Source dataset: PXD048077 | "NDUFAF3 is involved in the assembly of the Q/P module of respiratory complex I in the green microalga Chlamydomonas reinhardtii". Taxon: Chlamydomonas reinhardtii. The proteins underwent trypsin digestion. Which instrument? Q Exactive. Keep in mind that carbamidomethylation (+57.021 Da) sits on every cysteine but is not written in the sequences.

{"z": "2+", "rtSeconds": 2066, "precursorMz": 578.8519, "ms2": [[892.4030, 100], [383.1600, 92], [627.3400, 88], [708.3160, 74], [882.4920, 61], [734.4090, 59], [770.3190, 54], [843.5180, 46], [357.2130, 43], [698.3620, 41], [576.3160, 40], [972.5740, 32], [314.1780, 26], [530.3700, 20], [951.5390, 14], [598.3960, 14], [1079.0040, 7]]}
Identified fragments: 530.3700 [y5] | 843.5180 [y8] | 972.5740 [y9] | 627.3400 [b6] | 698.3620 [b7] | 882.4920 [b9]
Ranked matches: {"AIEAELAALKK": 0.99}
PTMs: none
Calculated monoisotopic mass: 1155.6863 Da
Precursor mass error: +2.5 ppm
Share of listed intensity explained: 35%
Bond coverage: 5 of 10
Measured neutral mass: 1155.689 Da
Residues whose order the peaks leave open: A1-I2, A4-L6, A8-L9